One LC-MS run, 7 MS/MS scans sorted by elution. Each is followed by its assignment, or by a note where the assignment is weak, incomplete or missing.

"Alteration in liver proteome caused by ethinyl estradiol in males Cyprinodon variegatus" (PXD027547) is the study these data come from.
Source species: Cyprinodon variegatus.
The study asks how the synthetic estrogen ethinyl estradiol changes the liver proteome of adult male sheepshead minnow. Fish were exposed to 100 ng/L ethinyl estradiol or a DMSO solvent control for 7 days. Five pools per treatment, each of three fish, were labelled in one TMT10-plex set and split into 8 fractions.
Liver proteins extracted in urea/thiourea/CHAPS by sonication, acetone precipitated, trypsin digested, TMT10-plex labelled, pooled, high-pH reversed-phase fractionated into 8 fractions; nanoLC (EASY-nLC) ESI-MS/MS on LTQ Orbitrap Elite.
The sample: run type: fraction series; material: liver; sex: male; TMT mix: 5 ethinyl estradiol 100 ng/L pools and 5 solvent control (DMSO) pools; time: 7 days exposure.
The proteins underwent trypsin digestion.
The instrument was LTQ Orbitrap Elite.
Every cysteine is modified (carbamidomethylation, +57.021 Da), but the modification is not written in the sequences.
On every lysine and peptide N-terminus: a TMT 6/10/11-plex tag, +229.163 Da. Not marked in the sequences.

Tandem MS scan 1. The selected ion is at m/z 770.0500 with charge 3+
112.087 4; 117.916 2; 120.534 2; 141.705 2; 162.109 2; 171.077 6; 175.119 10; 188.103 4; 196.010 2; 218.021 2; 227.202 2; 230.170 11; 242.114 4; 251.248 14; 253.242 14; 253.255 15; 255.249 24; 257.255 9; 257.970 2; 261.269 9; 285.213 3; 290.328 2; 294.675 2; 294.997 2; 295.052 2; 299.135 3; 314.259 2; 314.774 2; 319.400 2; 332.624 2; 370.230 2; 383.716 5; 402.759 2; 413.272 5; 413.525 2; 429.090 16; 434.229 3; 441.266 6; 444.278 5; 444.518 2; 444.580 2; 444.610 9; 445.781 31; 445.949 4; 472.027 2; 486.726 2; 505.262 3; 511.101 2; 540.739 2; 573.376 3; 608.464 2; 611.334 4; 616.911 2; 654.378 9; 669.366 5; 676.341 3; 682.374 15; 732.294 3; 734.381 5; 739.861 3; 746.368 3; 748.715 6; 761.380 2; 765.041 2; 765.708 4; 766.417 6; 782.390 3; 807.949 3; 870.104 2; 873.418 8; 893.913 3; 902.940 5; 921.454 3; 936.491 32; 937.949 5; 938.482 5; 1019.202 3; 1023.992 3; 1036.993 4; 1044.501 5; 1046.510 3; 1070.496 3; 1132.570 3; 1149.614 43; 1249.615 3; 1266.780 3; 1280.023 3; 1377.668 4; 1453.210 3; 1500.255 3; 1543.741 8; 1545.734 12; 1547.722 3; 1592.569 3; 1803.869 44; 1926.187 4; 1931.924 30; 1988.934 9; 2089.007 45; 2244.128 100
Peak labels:
| m/z | ion |
|---|---|
| 112.087 | imm(R-NH3) |
| 175.119 | y1 |
| 230.170 | whole tag |
| 242.114 | internal GAP[+15.9949] |
| 299.135 | internal P[+15.9949]GQ |
| 370.230 | b2-CH4SO |
| 383.716 | y8++ |
| 434.229 | b2 |
| 441.266 | b3-CH4SO |
| 505.262 | b3 |
| 611.334 | b5-CH4SO |
| 669.366 | y7 |
| 682.374 | b6-CH4SO |
| 746.368 | b6 |
| 748.715 | prec-CH4SO+++ |
| 766.417 | y8 |
| 893.913 | y19-NH3++ |
| 936.491 | y10 |
| 937.949 | y20++ |
| 1044.501 | b9 |
| 1132.570 | y12-NH3 |
| 1149.614 | y12 |
| 1545.734 | y16-NH3 |
| 1803.869 | y19 |
| 1931.924 | y21 |
| 1988.934 | b19-NH3 |
Top hit: M[+15.9949]GAP[+15.9949]GAP[+15.9949]GQDGRP[+15.9949]GPP[+15.9949]GPVGAR
Estimated confidence: very low
Not ruled out: none close
Neutral mass: 2307.128 Da

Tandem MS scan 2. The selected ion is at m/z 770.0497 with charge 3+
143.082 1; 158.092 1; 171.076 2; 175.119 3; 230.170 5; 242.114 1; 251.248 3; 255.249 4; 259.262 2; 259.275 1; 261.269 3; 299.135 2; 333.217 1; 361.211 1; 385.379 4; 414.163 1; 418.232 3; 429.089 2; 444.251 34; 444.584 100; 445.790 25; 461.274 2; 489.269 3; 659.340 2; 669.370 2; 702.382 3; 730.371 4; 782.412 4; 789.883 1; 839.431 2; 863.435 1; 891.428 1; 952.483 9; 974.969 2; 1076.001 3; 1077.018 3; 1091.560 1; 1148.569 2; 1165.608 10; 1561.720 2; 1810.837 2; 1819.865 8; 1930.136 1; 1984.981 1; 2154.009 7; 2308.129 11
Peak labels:
| m/z | ion |
|---|---|
| 158.092 | y1-NH3 |
| 175.119 | y1 |
| 230.170 | whole tag |
| 242.114 | internal GAP[+15.9949] |
| 299.135 | internal P[+15.9949]GQ |
| 333.217 | a1 |
| 361.211 | b1 |
| 414.163 | internal P[+15.9949]GQD |
| 418.232 | b2 |
| 461.274 | a3 |
| 489.269 | b3 |
| 659.340 | b5 |
| 669.370 | y7 |
| 702.382 | a6 |
| 730.371 | b6 |
| 782.412 | y8 |
| 789.883 | y16++ |
| 839.431 | y9 |
| 952.483 | y10 |
| 1091.560 | y11-NH3 |
| 1165.608 | y12 |
| 1819.865 | y19 |
| 2308.129 | prec |
Top hit: MGAP[+15.9949]GAP[+15.9949]GQDGRP[+15.9949]GP[+15.9949]P[+15.9949]GPVGAR
Estimated confidence: moderate
Not ruled out: none close
Neutral mass: 2307.127 Da

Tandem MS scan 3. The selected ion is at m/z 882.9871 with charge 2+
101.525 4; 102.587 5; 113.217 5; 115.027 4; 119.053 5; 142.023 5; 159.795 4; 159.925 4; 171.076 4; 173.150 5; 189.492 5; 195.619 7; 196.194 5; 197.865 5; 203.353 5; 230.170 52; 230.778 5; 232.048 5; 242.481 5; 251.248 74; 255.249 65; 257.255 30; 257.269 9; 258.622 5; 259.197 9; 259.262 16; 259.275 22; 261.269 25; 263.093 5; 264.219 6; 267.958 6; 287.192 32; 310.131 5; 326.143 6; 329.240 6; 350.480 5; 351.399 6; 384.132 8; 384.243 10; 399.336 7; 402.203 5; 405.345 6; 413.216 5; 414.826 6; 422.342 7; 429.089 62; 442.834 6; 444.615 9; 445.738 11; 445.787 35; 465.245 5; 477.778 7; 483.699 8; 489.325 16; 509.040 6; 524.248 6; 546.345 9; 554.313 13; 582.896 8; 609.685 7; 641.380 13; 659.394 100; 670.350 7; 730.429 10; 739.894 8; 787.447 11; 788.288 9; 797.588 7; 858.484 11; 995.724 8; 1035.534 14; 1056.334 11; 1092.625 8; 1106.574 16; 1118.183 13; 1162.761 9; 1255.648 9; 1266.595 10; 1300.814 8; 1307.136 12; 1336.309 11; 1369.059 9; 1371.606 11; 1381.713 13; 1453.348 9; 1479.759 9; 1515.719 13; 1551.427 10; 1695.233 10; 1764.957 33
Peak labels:
| m/z | ion |
|---|---|
| 230.170 | whole tag |
| 259.197 | a1 |
| 287.192 | b1 |
| 384.243 | b2 |
| 489.325 | y2 |
| 524.248 | internal P[+15.9949]GPQGA |
| 546.345 | y3 |
| 554.313 | b4 |
| 641.380 | y4-H2O |
| 659.394 | y4 |
| 730.429 | y5 |
| 739.894 | y14++ |
| 787.447 | y6 |
| 858.484 | y7 |
| 1035.534 | b10 |
| 1106.574 | b11 |
| 1381.713 | y13 |
| 1764.957 | prec |
Top hit: GPP[+15.9949]GPQGAAGAP[+15.9949]GP[+15.9949]K
Estimated confidence: moderate
Not ruled out: none close
Neutral mass: 1763.960 Da

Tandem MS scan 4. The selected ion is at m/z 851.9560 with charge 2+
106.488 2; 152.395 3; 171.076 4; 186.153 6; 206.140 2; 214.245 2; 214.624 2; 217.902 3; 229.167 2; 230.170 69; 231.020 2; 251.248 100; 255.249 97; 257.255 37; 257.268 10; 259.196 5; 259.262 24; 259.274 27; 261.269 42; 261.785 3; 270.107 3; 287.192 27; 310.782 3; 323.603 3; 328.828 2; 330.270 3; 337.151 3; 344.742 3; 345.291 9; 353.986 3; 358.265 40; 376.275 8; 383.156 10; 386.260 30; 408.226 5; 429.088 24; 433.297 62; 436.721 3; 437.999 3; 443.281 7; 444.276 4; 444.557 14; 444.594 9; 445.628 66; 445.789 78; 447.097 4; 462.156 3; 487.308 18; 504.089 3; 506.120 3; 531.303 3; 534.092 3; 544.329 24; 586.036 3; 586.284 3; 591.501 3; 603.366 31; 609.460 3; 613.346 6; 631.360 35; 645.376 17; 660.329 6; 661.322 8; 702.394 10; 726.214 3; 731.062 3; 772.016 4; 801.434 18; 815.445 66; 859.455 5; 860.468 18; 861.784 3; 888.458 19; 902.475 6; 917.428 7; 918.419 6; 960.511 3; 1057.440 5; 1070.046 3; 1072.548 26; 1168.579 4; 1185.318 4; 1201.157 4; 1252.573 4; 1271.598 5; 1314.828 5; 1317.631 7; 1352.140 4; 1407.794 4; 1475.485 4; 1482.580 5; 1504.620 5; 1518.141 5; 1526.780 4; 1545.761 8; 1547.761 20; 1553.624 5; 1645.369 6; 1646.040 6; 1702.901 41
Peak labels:
| m/z | ion |
|---|---|
| 230.170 | whole tag |
| 259.196 | a1 |
| 270.107 | internal GPD |
| 287.192 | b1 |
| 358.265 | a2 |
| 376.275 | y1 |
| 383.156 | internal P[+15.9949]GPD |
| 386.260 | b2 |
| 433.297 | y2 |
| 487.308 | b3 |
| 531.303 | y3-NH3 |
| 544.329 | b4 |
| 603.366 | a5 |
| 613.346 | b5-H2O |
| 631.360 | b5 |
| 645.376 | y4 |
| 702.394 | y5 |
| 801.434 | b7 |
| 815.445 | y6 |
| 860.468 | a8 |
| 888.458 | b8 |
| 902.475 | y7 |
| 1072.548 | y9 |
| 1317.631 | y12 |
| 1702.901 | prec |
Top hit: GVTGSP[+15.9949]GSP[+15.9949]GPDGK
Estimated confidence: moderate
Not ruled out: none close
Neutral mass: 1701.897 Da

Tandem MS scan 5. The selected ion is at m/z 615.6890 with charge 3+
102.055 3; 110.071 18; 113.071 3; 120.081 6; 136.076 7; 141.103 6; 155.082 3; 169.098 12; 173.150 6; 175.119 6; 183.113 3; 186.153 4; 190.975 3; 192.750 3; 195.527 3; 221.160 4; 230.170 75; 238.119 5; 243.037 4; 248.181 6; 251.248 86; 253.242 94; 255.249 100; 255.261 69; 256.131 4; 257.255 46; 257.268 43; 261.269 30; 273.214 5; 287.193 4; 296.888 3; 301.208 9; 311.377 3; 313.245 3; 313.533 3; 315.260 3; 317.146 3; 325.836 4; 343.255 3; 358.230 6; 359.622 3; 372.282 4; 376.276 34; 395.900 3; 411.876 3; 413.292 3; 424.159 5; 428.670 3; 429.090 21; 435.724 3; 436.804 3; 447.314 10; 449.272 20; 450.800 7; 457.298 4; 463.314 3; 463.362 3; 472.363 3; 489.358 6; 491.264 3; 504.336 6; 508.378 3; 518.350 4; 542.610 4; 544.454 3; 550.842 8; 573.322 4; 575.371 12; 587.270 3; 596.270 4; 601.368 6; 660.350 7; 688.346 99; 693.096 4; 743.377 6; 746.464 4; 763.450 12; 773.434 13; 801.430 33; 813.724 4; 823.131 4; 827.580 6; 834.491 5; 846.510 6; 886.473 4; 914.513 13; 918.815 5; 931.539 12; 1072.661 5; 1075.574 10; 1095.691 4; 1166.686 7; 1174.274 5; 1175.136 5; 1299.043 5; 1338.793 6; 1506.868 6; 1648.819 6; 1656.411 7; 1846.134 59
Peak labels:
| m/z | ion |
|---|---|
| 230.170 | whole tag |
| 287.193 | b1 |
| 358.230 | b2 |
| 376.276 | y1 |
| 447.314 | y2 |
| 518.350 | y3 |
| 573.322 | b4 |
| 575.371 | y4 |
| 660.350 | a5 |
| 688.346 | b5 |
| 763.450 | y6 |
| 773.434 | a6 |
| 801.430 | b6 |
| 834.491 | y7 |
| 914.513 | b7 |
| 931.539 | y8 |
Top hit: GASQN[+0.9840]IIPASTGAAK
Estimated confidence: very high
Not ruled out: none close
Modifications: deamidation on N5
Mass error: +2.3 ppm
Neutral mass: 1844.045 Da
Order not shown by the fragments: S3-Q4, S10-T11

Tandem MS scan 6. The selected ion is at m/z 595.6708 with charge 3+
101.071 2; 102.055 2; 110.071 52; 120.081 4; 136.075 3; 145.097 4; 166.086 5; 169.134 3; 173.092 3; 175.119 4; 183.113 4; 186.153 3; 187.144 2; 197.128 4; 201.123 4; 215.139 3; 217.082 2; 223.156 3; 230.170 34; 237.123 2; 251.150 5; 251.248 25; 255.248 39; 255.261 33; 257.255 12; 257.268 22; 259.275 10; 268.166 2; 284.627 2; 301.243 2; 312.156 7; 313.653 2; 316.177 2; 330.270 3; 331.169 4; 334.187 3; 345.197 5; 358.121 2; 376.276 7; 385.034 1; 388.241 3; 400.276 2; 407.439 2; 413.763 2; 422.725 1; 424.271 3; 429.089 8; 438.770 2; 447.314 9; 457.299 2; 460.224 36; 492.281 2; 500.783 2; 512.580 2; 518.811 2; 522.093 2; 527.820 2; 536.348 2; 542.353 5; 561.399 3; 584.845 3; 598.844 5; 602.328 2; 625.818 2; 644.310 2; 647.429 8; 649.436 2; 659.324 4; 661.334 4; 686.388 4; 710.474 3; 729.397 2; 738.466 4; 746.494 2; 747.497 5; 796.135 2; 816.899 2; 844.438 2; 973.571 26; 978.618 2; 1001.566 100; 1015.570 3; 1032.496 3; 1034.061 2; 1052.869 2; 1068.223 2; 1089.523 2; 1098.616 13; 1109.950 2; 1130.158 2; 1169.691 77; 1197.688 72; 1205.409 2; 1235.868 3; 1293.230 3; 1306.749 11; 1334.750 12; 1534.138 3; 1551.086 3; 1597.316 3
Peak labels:
| m/z | ion |
|---|---|
| 110.071 | imm(H) |
| 120.081 | imm(F) |
| 166.086 | y1 |
| 230.170 | whole tag |
| 237.123 | y2 |
| 334.187 | internal PVH |
| 345.197 | b1 |
| 460.224 | b2 |
| 492.281 | b5-H2O++ |
| 542.353 | internal PSK |
| 644.310 | b4 |
| 738.466 | internal PSKPV |
| 973.571 | a5 |
| 1001.566 | b5 |
| 1098.616 | b6 |
| 1169.691 | a7 |
| 1197.688 | b7 |
| 1306.749 | a8 |
| 1334.750 | b8 |
Top hit: DDPSKPVHLTAF
Estimated confidence: very high
Not ruled out: none close
Modifications: only the fixed ones
Mass error: +1.8 ppm
Neutral mass: 1783.991 Da
Termini: one end was not made by the enzyme
Order not shown by the fragments: P3-S4, L9-T10

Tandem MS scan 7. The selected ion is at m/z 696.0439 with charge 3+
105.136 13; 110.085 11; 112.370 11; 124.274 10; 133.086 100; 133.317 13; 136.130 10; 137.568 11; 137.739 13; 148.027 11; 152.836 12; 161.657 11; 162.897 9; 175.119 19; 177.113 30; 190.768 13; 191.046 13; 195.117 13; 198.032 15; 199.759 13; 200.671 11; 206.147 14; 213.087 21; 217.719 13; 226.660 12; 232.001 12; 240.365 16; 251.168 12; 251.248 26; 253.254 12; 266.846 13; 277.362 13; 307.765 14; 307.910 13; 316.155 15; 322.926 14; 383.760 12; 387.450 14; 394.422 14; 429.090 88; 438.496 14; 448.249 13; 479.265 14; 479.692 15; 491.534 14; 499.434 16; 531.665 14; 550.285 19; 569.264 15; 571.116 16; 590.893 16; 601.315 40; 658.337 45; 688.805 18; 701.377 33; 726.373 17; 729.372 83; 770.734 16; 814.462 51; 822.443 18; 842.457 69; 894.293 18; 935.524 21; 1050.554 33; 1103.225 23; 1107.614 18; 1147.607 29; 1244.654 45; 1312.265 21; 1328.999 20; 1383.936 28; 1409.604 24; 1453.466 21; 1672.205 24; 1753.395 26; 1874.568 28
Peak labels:
| m/z | ion |
|---|---|
| 175.119 | y1 |
| 601.315 | b4 |
| 658.337 | b5 |
| 701.377 | a6 |
| 729.372 | b6 |
| 814.462 | a7 |
| 822.443 | y7 |
| 842.457 | b7 |
| 935.524 | y8 |
| 1050.554 | y9 |
| 1147.607 | y10 |
| 1244.654 | y11 |
Top hit: AANN[+0.9840]GALPPDLSYIVNAR
Estimated confidence: high
Not ruled out: AAN[+0.9840]NGALPPDLSYIVNAR (very low)
Too few site-determining ions to place the modification firmly.
Modifications: deamidation on N4
Mass error: +2.0 ppm
Protein match: Cytochrome c1, heme protein, mitochondrial (A0A3Q2GAD7)
Neutral mass: 2085.110 Da
Order not shown by the fragments: A1-N4, S12-A17